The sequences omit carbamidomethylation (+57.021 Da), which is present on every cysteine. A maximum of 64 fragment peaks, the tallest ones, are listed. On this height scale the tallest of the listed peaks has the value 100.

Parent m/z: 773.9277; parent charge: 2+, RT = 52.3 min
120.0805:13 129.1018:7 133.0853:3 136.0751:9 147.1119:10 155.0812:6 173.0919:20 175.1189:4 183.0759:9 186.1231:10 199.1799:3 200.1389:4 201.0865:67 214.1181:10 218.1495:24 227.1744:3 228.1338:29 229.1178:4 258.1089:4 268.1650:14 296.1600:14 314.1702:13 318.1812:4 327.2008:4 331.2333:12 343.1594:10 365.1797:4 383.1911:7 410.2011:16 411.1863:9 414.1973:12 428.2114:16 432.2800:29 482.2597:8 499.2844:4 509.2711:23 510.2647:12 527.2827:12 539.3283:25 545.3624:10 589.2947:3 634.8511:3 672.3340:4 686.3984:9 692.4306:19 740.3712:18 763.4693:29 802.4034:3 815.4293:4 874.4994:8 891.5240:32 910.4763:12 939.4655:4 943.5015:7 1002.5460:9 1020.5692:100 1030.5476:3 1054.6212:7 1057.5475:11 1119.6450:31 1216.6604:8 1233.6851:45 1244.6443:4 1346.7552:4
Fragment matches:
mz,ion
147.1119,y1 +K
218.1495,y2 +A
331.2333,y3 +I
432.2800,y4 +T
545.3624,y5 +L
692.4306,y6 +F
763.4693,y7 +A
891.5240,y8 +Q
1020.5692,y9 +E
1119.6450,y10 +V
1233.6851,y11 +N
1346.7552,y12 +I
201.0865,b2 +EA
314.1702,b3 +I
428.2114,b4 +N
527.2827,b5 +V
129.1018,y1-H2O
200.1389,y2-H2O
874.4994,y8-NH3
1002.5460,y9-H2O
1216.6604,y11-NH3
183.0759,b2-H2O
296.1600,b3-H2O
410.2011,b4-H2O
411.1863,b4-NH3
509.2711,b5-H2O
173.0919,a2
499.2844,a5
186.1231,internal NV-CO
214.1181,internal NV
228.1338,internal IN
229.1178,internal VE
258.1089,internal EQ
327.2008,internal INV
343.1594,internal NVE
120.0805,immonium F
Peptide: EAINVEQAFLTIAK
Confidence in the match: almost certain, 99%
Also possible: none found
Chemical formula: C70H115N17O22 | Monoisotopic mass: 1545.8403 Da | Error: +0.4 ppm | Bond coverage: 12 of 13 | From protein: Rab7 (NEZAVI_LOCUS5468, A0A9P0E708)

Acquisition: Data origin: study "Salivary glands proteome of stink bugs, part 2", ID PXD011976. Sample from Nezara viridula. The sample: material: salivary glands; sex and stage: mature female; extract: soluble protein extract, trypsin digest. Digestion enzyme: trypsin. Mass spectrometer used: Q Exactive Plus.